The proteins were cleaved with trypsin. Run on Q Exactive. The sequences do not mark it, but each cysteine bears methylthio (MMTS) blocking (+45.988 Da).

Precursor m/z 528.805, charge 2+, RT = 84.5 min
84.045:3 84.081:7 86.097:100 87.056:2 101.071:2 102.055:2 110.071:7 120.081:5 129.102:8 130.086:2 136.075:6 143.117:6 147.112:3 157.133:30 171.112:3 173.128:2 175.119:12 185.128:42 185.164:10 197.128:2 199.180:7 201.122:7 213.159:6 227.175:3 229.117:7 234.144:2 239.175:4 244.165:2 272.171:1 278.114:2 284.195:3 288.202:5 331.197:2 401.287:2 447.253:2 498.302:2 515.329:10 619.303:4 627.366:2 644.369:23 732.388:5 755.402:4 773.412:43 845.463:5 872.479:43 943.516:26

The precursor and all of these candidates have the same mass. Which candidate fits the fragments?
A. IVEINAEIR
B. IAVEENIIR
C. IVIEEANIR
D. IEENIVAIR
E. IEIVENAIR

Choose B, IAVEENIIR. Matched b and y fragment ions: 4 for A, 10 for B, 4 for C, 3 for D and 3 for E.

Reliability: 99%
Annotation: 175.12 y1, 288.20 y2, 401.29 y3, 515.33 y4, 644.37 y5, 773.41 y6, 872.48 y7, 943.52 y8, 185.13 b2, 284.20 b3, 498.30 y4-NH3, 755.40 y6-H2O, 157.13 a2, 143.12 internal AV-CO, 171.11 internal AV, 199.18 internal II-CO, 201.12 internal VE-CO, 227.18 internal II, 229.12 internal VE, 84.05 imm(E-H2O), 86.10 imm(L/I), 87.06 imm(N), 102.06 imm(E)